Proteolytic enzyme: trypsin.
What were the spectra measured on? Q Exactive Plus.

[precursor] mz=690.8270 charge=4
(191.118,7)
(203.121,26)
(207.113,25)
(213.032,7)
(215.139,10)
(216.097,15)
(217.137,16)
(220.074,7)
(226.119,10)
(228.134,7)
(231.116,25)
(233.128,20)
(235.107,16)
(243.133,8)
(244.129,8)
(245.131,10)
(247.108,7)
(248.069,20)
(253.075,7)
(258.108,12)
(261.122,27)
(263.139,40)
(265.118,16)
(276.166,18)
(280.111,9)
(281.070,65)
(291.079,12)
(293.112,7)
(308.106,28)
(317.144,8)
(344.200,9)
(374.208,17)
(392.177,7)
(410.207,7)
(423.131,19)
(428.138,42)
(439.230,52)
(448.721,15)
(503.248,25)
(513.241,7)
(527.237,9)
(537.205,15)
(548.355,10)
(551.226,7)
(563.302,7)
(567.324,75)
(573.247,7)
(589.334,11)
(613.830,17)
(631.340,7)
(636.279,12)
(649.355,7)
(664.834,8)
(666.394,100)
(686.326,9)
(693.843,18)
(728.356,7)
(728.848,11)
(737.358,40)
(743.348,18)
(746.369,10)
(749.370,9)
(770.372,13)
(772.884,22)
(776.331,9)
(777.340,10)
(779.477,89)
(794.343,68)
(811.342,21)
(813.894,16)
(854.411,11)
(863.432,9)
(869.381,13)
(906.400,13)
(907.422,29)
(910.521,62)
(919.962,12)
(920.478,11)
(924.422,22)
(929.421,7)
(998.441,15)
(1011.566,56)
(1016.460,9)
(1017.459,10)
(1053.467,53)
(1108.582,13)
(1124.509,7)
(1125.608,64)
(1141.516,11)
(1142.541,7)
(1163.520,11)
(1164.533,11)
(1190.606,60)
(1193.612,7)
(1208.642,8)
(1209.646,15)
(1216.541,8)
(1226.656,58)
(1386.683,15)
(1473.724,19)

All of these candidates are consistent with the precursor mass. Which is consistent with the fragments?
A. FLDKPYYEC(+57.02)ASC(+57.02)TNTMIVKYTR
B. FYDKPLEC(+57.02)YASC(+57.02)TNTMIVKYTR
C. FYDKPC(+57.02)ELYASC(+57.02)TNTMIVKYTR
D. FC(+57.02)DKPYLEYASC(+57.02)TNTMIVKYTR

D (FC(+57.02)DKPYLEYASC(+57.02)TNTMIVKYTR).

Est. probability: 0.99
Ions assigned: 207.113 int(YA-CO) | 215.139 int(LE-CO) | 216.097 int(TN) | 217.137 int(MI-CO) | 220.074 int(SC(+57.02)-CO) | 233.128 int(PY-CO) | 235.107 int(YA) | 243.133 int(LE) | 244.129 int(DK) | 245.131 int(MI) | 247.108 int(YT-H2O) | 248.069 int(SC(+57.02)) | 261.122 int(PY) | 265.118 int(YT) | 276.166 y2+ | 280.111 a2+ | 293.112 int(EY) | 308.106 b2+ | 317.144 int(TNT) | 344.200 int(MIV) | 374.208 int(PYL) | 423.131 b3+ | 439.230 y3+ | 503.248 int(PYLE) | 527.237 b8++ | 551.226 b4+ | 563.302 y9++ | 567.324 y4+ | 613.830 y10++ | 666.394 y5+ | 686.326 precursor-H2O++++ | 693.843 y11++ | 728.356 y12-H2O++ | 728.848 y12-NH3++ | 737.358 y12++ | 772.884 y13++ | 779.477 y6+ | 811.342 b6+ | 854.411 y14++ | 910.521 y7+ | 924.422 b7+ | 1011.566 y8+ | 1053.467 b8+ | 1108.582 y9-NH3+ | 1125.608 y9+ | 1208.642 y10-H2O+ | 1216.541 b9+ | 1226.656 y10+ | 1386.683 y11+ | 1473.724 y12+